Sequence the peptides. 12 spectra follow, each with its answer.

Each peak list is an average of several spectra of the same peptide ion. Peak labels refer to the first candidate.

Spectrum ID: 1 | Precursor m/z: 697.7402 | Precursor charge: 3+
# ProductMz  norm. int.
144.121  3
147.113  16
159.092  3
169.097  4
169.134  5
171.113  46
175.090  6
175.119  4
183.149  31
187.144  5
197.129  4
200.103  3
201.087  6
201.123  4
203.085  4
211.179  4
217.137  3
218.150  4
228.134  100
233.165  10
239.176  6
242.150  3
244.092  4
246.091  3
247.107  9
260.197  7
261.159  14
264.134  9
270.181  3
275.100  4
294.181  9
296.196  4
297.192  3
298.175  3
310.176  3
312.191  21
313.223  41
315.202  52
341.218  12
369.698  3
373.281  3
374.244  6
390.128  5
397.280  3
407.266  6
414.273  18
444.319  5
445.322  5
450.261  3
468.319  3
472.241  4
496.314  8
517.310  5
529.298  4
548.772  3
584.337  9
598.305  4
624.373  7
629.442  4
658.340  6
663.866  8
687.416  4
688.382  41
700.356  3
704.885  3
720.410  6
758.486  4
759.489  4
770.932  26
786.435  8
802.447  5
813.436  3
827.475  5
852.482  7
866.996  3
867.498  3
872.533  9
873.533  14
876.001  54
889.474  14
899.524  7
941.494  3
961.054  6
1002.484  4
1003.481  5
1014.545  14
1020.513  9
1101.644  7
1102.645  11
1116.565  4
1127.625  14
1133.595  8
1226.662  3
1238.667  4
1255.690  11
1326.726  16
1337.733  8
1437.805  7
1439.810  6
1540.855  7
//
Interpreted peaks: {"y1": 147.113, "y2": 218.150, "y3": 315.202, "y4": 414.273, "y5": 529.298, "y6": 658.340, "y7": 786.435, "y8": 899.524, "y8++": 450.261, "y9": 1014.545, "y10": 1127.625, "y11": 1255.690, "y12": 1326.726, "y12++": 663.866, "y13": 1439.810, "y13++": 720.410, "y14": 1540.855, "y14++": 770.932, "y15++": 827.475, "y16++": 876.001, "y18++": 961.054, "b2": 171.113, "b3": 228.134, "b4": 341.218, "y2-NH3": 201.123, "y3-H2O": 297.192, "y3-NH3": 298.175, "y11-NH3": 1238.667, "y16-H2O++": 866.996, "a4": 313.223, "int PA": 169.097, "int VP-CO": 169.134, "int VP": 197.129, "int AQ": 200.103, "int QL": 242.150, "int VGL": 270.181, "int PIT-H2O": 294.181, "int PIT": 312.191, "int KEDV": 472.241, "int PITLA": 496.314, "int PITLAQ": 624.373, "y16-H2O++ M+1": 867.498}
Top hit: AVGLPITLAQLDIKEDVPAK [high]
Residues whose order the peaks leave open: A1-V2

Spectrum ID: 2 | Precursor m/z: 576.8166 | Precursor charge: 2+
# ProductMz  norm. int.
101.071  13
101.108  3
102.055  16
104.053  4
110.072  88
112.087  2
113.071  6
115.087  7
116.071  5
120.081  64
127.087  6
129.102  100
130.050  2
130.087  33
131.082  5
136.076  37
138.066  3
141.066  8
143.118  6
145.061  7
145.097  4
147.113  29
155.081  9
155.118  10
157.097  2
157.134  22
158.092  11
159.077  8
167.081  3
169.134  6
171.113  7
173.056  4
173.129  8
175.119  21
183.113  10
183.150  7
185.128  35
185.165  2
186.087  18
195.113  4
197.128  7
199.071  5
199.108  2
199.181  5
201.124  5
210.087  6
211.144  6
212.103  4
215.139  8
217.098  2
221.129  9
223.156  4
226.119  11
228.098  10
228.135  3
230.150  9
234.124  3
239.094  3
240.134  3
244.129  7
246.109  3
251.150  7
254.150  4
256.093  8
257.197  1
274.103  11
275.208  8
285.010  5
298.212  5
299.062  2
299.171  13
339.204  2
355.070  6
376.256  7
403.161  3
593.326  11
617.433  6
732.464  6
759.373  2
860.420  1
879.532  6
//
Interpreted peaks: {"y1": 147.113, "y2": 275.208, "y3": 376.256, "y5": 617.433, "y6": 732.464, "y7": 879.532, "b2": 173.056, "b3": 274.103, "y1-H2O": 129.102, "y1-NH3": 130.087, "y2-H2O": 257.197, "b3-H2O": 256.093, "b4-H2O": 403.161, "b7-H2O": 759.373, "b8-H2O": 860.420, "a2": 145.061, "a3": 246.109, "K immonium": 101.108, "F immonium": 120.081}
Top hit: DGTFDKLTKK [high]
Residues whose order the peaks leave open: D1-G2, K6-L7

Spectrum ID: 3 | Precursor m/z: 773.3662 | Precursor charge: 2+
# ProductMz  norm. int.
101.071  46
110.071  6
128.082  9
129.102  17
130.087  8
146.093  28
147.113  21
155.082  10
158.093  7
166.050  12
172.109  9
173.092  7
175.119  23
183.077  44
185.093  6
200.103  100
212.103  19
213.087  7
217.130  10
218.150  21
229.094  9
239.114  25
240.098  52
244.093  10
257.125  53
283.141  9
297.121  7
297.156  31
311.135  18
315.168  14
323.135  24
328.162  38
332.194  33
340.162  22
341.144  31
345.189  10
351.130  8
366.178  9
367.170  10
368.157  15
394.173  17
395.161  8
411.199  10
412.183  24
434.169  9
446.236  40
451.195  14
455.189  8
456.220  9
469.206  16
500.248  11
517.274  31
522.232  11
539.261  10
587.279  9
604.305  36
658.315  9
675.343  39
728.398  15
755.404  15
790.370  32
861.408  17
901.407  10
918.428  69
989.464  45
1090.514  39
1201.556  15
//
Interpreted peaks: {"y1": 147.113, "y2": 218.150, "y3": 332.194, "y4": 446.236, "y5": 517.274, "y6": 604.305, "y7": 675.343, "y8": 790.370, "y9": 861.408, "y10": 918.428, "y11": 989.464, "y12": 1090.514, "b2": 200.103, "b3": 328.162, "b4": 456.220, "y1-H2O": 129.102, "y1-NH3": 130.087, "y3-NH3": 315.168, "y5-NH3": 500.248, "y6-NH3": 587.279, "y7-NH3": 658.315, "y10-NH3": 901.407, "y13-NH3": 1201.556, "b2-NH3": 183.077, "b3-NH3": 311.135, "b5-H2O": 539.261, "a2": 172.109, "int TA-H2O": 155.082, "int TA": 173.092, "int NN": 229.094, "int GAD": 244.093, "int QQ": 257.125, "Q immonium": 101.071}
Top hit: AQQQTAGADASANNAK [high]
Residues whose order the peaks leave open: A1-Q2

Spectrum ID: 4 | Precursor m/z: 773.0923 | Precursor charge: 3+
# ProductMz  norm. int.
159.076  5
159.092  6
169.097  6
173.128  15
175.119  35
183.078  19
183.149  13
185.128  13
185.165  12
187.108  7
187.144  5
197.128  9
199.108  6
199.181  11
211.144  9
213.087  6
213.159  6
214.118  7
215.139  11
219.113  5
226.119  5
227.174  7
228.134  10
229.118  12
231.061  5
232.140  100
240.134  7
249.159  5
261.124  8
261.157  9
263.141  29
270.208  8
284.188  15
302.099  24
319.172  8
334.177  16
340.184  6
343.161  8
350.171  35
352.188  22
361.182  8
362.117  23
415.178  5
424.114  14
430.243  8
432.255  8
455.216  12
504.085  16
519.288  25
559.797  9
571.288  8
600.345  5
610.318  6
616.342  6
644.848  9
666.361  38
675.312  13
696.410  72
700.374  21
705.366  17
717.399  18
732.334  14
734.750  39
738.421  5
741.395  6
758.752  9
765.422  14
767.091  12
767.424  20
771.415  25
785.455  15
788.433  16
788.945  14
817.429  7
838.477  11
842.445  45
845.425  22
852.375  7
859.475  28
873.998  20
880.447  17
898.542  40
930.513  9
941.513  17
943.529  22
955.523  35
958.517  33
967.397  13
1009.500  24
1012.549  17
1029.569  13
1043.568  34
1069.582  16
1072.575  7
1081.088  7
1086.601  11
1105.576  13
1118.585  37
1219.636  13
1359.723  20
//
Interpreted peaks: {"y1": 175.119, "y2": 232.140, "y3": 361.182, "y6": 717.399, "y7": 788.433, "y8": 859.475, "y8++": 430.243, "y10": 1029.569, "y11": 1086.601, "y12++": 600.345, "y14++": 738.421, "y15++": 788.945, "y16++": 838.477, "y17++": 873.998, "y20+++": 696.410, "y21+++": 734.750, "b2": 231.061, "b3": 302.099, "b4": 415.178, "b5": 571.288, "b7": 741.395, "b8": 842.445, "b9": 955.523, "b10": 1118.585, "b10++": 559.797, "b12++": 644.848, "b13": 1359.723, "b15++": 765.422, "b20++": 1043.568, "y6-NH3": 700.374, "y7-NH3": 771.415, "y9-NH3": 941.513, "y10-NH3": 1012.549, "y11-NH3": 1069.582, "y18-NH3++": 943.529, "prec-H2O+++": 767.091, "prec-NH3+++": 767.424, "int AI": 185.128, "int TL-CO": 187.144, "int TL-H2O": 197.128, "int TL": 215.139, "int GAV": 228.134, "int YLG": 334.177}
Top hit: DDAIRAVTLYLGAVAATVREGR [high]
Residues whose order the peaks leave open: T17-R19

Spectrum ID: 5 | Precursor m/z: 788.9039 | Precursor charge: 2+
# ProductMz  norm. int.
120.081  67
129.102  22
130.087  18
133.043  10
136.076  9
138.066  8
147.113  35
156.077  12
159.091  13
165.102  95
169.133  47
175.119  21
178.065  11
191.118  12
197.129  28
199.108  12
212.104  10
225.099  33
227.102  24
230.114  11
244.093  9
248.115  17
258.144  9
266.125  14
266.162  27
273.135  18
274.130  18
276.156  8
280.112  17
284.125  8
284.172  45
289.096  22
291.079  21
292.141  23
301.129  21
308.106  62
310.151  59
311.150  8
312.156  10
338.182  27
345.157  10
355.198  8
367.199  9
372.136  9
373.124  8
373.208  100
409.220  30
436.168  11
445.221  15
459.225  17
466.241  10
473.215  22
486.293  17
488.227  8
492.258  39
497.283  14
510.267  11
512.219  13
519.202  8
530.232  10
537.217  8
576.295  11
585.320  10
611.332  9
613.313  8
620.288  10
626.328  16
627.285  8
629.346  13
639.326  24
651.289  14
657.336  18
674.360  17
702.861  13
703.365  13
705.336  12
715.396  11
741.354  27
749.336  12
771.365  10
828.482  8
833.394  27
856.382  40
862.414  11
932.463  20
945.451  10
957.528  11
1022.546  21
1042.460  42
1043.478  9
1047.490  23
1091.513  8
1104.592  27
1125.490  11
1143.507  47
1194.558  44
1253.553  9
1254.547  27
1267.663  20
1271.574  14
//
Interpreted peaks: {"y1": 147.113, "y2": 276.156, "y3": 373.208, "y4": 486.293, "y6": 715.396, "y7": 828.482, "y8": 957.528, "y9": 1104.592, "y10": 1267.663, "y11++": 702.861, "b3": 310.151, "b4": 473.215, "b5": 620.288, "b6": 749.336, "b7": 862.414, "b9": 1091.513, "y1-H2O": 129.102, "y1-NH3": 130.087, "y2-H2O": 258.144, "y3-H2O": 355.198, "b3-H2O": 292.141, "b8-H2O": 945.451, "a4": 445.221, "F immonium": 120.081, "Y immonium": 136.076, "b3 M+1": 311.150, "y11++ M+1": 703.365}
Top hit: ATHYFELTQLPEK [high]
Residues whose order the peaks leave open: A1-T2, T8-Q9

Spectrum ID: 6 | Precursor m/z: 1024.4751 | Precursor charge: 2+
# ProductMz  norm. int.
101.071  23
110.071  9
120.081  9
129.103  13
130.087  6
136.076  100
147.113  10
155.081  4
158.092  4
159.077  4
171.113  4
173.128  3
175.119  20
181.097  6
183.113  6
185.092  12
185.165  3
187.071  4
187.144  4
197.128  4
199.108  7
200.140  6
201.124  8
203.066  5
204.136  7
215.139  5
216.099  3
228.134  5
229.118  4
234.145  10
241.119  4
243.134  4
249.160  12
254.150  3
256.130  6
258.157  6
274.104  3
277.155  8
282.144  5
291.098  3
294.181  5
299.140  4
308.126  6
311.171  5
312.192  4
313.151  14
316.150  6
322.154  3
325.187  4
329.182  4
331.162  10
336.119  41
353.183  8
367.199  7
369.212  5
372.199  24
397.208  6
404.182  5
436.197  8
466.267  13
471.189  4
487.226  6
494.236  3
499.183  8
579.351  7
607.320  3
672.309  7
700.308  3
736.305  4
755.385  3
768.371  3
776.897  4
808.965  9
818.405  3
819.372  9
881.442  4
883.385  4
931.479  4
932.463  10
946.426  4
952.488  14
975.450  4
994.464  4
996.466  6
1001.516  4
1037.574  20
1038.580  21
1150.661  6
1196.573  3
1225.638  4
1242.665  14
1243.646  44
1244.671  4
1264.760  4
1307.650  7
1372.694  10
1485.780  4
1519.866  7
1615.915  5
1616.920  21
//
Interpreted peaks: {"y1": 175.119, "y2": 322.154, "y3": 436.197, "y6": 736.305, "y8": 996.466, "y11": 1307.650, "b3": 336.119, "b4": 499.183, "y1-NH3": 158.092, "y2-CH4SO": 258.157, "y3-CH4SO": 372.199, "y4-CH4SO": 487.226, "y6-CH4SO": 672.309, "y7-CH4SO": 819.372, "y8-CH4SO": 932.463, "y11-CH4SO": 1243.646, "y12-CH4SO": 1372.694, "y13-CH4SO": 1485.780, "a3": 308.126, "a4": 471.189, "int PTI-H2O": 294.181, "int PTI": 312.192, "Q immonium": 101.071, "F immonium": 120.081, "Y immonium": 136.076}
Top hit: DGYYLEPTILFGQN[Deamidated]NM[Oxidation]R [fairly high]
Residues whose order the peaks leave open: D1-Y3, L5-E6, P7-I9, L10-F11, G12-N14

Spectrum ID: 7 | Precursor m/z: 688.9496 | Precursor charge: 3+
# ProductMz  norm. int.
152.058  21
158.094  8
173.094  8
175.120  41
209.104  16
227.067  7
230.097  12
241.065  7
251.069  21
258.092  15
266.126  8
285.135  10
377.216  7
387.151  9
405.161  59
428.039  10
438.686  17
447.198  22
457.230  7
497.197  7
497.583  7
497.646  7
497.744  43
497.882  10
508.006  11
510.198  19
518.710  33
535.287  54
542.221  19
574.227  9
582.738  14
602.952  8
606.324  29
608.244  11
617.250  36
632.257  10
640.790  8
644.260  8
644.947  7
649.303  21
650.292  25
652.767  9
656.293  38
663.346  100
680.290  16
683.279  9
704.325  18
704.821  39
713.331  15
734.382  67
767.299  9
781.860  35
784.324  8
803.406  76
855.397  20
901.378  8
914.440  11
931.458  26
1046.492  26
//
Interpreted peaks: {"y1": 175.120, "y3": 377.216, "y5": 535.287, "y6": 606.324, "y7": 663.346, "y8": 734.382, "y9": 901.378, "b2": 258.092, "b3": 405.161, "b4": 542.221, "b7": 784.324, "b9++": 518.710, "b10++": 582.738, "y1-NH3": 158.094, "y9-H3PO4": 803.406, "y10-H3PO4": 931.458, "y11-H3PO4": 1046.492, "y12-H2O++": 632.257, "y14-H3PO4++": 649.303, "y15-H3PO4++": 713.331, "y16-H3PO4++": 781.860, "y17-H3PO4++": 855.397, "b3-H2O": 387.151, "b7-NH3": 767.299, "b9-NH3++": 510.198, "b10-NH3++": 574.227, "b11-H3PO4++": 617.250, "b12-H3PO4++": 652.767, "a2": 230.097, "prec-H3PO4+++": 656.293, "prec-NH3+++": 683.279, "int HQ": 266.126, "int FH": 285.135}
Top hit: C[Carbamidomethyl]PFHQGGHDQS[Phospho]AGAGTTTR [high]
Residues whose order the peaks leave open: C1-P2, Q5-G7, H8-D9, G15-T16

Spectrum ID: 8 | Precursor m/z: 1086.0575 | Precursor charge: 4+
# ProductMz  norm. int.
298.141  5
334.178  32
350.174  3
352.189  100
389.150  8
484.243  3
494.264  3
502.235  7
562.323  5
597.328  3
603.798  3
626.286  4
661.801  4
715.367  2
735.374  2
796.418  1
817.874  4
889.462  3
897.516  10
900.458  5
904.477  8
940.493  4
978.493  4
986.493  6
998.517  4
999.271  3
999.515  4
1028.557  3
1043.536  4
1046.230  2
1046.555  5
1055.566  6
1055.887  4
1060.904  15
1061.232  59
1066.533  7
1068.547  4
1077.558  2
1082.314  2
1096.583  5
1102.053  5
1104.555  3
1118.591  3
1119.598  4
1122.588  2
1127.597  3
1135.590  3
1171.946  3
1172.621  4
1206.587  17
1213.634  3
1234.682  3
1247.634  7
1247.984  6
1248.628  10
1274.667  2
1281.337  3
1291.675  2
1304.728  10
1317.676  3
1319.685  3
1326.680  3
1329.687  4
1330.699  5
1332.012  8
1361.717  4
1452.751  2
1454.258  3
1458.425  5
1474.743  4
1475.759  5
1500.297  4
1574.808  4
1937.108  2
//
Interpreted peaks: {"y6": 562.323, "y10": 978.493, "y12": 1206.587, "y12++": 603.798, "y19++": 940.493, "y21++": 1066.533, "y22++": 1102.053, "y37+++": 1247.634, "b3": 389.150, "b4": 502.235, "b8": 900.458, "b12": 1329.687, "b10-H2O": 1068.547, "b17-H2O++": 889.462, "b21-H2O++": 1096.583, "y37+++ M+1": 1247.984, "b12 M+1": 1330.699}
Top hit: DC[Carbamidomethyl]ILVDLASVKN[Deamidated]GPLQAMLVAHDGPVLGLHPMFGPDSGSLAK [fairly high]
Residues whose order the peaks leave open: D1-I3, D6-A8, S9-N12, G13-V20, H22-D23, G24-H30, P31-M32, F33-D36, S37-K42

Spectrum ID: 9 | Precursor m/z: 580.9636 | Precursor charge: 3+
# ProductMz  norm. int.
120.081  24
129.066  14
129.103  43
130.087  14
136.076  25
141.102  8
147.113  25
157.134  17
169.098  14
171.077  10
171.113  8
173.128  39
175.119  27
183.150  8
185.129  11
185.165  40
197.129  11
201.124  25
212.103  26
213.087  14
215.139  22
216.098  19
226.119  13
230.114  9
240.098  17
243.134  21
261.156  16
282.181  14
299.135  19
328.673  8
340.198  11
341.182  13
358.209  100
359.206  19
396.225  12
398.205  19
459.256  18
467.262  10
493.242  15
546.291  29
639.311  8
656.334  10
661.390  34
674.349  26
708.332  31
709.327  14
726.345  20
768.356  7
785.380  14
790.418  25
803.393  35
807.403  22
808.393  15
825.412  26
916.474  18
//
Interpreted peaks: {"y1": 147.113, "y2": 261.156, "y3": 358.209, "y4": 459.256, "y5": 546.291, "y6": 674.349, "y7": 803.393, "y8": 916.474, "b2": 169.098, "b3": 282.181, "b5": 467.262, "b7": 639.311, "b8": 726.345, "b9": 825.412, "y1-H2O": 129.103, "y1-NH3": 130.087, "y3-H2O": 340.198, "y3-NH3": 341.182, "y6-H2O": 656.334, "y6-H2O++": 328.673, "y7-H2O": 785.380, "b8-H2O": 708.332, "b9-H2O": 807.403, "b9-NH3": 808.393, "a2": 141.102, "int LA-CO": 157.134, "int LA": 185.129, "int PN": 212.103, "int LE-CO": 215.139, "int QS": 216.098, "int LE": 243.134, "int PLAN": 396.225, "y3 M+1": 359.206, "b8-H2O M+1": 709.327}
Top hit: APLANN[Deamidated]GSVLEQSTPNK [fairly high]
Residues whose order the peaks leave open: A1-P2, A4-N5, N6-G7

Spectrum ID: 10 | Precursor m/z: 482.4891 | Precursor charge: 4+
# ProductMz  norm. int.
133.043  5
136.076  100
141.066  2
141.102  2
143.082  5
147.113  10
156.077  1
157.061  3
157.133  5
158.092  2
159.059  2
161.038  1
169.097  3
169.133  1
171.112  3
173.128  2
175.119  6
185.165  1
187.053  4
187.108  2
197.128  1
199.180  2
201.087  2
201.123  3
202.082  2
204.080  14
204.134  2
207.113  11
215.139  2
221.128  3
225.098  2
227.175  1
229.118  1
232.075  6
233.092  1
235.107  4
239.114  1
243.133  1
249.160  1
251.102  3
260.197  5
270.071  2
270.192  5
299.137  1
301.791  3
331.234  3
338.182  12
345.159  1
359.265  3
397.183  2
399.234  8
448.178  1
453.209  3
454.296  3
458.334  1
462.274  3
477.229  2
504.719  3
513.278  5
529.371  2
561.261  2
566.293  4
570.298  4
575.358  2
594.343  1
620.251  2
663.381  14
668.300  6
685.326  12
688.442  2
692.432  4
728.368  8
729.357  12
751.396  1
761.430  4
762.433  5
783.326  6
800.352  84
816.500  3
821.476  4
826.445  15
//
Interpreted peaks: {"y1": 147.113, "y2": 260.197, "y3": 331.234, "y4": 462.274, "y5": 575.358, "y6": 688.442, "y8": 816.500, "b2": 232.075, "b3": 345.159, "b13++": 620.251, "a1": 133.043, "a2": 204.080}
Top hit: C[Carbamidomethyl]AISGHSM[Oxidation]GGHGALIMALK [fairly high]
Residues whose order the peaks leave open: C1-A2, S4-H11, G12-A13

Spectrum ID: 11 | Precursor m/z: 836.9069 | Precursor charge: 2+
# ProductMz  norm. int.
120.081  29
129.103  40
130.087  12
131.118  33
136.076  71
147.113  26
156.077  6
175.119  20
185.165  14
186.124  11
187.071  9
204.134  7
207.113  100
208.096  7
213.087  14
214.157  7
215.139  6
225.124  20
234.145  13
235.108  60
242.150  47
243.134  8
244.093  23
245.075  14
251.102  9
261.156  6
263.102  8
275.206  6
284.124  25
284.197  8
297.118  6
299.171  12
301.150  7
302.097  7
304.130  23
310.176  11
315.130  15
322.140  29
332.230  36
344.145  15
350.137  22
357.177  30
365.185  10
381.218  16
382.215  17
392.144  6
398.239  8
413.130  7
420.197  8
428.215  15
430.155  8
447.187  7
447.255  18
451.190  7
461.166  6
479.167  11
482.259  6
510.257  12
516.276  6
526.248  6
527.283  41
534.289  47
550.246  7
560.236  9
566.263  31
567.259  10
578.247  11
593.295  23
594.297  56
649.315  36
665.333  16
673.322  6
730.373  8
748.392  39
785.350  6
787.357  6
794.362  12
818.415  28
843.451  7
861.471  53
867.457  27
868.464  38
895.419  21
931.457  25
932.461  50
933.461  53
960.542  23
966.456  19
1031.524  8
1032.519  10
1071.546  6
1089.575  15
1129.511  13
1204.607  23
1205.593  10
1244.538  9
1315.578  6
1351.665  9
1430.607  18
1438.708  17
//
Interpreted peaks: {"y1": 147.113, "y2": 275.206, "y3": 332.230, "y4": 447.255, "y5": 534.289, "y6": 649.315, "y7": 748.392, "y8": 861.471, "y9": 960.542, "y10": 1089.575, "y11": 1204.607, "y12": 1351.665, "y13": 1438.708, "b2": 235.108, "b3": 322.140, "y1-H2O": 129.103, "y1-NH3": 130.087, "y5-H2O": 516.276, "y7-H2O": 730.373, "y8-H2O": 843.451, "y11-NH3++": 594.297, "b3-H2O": 304.130, "a2": 207.113, "int GK": 186.124, "int DE": 245.075, "int YS": 251.102, "int FD": 263.102, "int N[Deamidated]GK": 301.150, "int DEV": 344.145, "int SFD": 350.137, "int FDE": 392.144, "F immonium": 120.081, "Y immonium": 136.076, "y11 M+1": 1205.593}
Top hit: AYSFDEVIVDSN[Deamidated]GKK [high]
Residues whose order the peaks leave open: A1-Y2

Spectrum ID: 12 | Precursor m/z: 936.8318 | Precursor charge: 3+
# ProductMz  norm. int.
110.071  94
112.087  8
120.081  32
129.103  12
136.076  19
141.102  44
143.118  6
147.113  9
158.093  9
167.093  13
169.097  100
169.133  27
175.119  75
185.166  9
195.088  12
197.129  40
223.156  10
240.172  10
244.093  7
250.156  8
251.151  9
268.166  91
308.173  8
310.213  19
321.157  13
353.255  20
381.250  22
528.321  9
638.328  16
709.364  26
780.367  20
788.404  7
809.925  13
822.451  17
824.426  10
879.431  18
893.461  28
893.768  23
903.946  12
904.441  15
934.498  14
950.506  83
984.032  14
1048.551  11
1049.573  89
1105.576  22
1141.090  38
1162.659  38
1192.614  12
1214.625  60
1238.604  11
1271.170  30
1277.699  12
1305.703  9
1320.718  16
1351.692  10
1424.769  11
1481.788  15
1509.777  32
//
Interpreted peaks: {"y1": 175.119, "y6": 638.328, "y7": 709.364, "y8": 822.451, "y10": 950.506, "y11": 1049.573, "y12": 1162.659, "y21++": 1048.551, "y22++": 1105.576, "y23++": 1141.090, "y24++": 1214.625, "y25++": 1271.170, "y26++": 1320.718, "b2": 169.097, "b3": 268.166, "b4": 381.250, "b5": 528.321, "b12": 1192.614, "b15": 1509.777, "y1-NH3": 158.093, "y2-NH3": 321.157, "b3-H2O": 250.156, "a2": 141.102, "a3": 240.172, "a4": 353.255, "a15": 1481.788, "int GH-CO": 167.093, "int PV-CO": 169.133, "int GH": 195.088, "int PV": 197.129, "int HL-CO": 223.156, "int HL": 251.151, "int GHL": 308.173, "int PVI": 310.213, "H immonium": 110.071, "R-NH3 immonium": 112.087, "F immonium": 120.081, "Y immonium": 136.076}
Top hit: APVIFANEVATGLFGHLVGAIAGGSVYR, carrying a sodium ion in place of a proton (+21.982 Da) at an undetermined site [high]

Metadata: The sample analysed here came from Escherichia coli. Fragmentation mode: HCD.